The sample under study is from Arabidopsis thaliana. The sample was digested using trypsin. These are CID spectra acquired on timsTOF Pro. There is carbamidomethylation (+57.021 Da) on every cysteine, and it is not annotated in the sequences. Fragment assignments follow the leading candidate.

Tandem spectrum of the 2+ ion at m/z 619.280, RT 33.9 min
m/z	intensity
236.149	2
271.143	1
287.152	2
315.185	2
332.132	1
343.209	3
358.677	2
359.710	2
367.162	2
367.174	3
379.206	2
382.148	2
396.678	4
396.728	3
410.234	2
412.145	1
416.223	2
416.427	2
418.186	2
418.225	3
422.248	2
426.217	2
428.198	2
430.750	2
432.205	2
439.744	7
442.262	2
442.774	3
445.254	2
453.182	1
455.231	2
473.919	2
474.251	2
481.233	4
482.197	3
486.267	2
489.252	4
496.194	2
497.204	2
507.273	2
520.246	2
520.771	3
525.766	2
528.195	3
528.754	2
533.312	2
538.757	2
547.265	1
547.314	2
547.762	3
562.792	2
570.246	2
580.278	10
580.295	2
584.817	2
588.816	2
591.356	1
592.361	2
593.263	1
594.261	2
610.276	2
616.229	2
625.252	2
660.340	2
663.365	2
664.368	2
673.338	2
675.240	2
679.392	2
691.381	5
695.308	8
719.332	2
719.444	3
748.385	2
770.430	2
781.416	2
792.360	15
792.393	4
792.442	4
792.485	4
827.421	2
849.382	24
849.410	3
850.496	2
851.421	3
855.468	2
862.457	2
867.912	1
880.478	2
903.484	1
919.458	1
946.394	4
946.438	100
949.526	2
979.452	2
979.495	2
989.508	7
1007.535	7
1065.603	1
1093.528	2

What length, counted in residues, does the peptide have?
Residue count: 11.

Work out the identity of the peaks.
580.278 y4, 695.308 y5, 792.360 y6, 849.382 y7, 946.438 y8, 428.198 b5-H2O, 610.276 precursor-H2O++, 367.162 int. PGPD, 625.252 int. PGPDEE

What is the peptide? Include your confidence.
SGFPGPDEEFR, 99%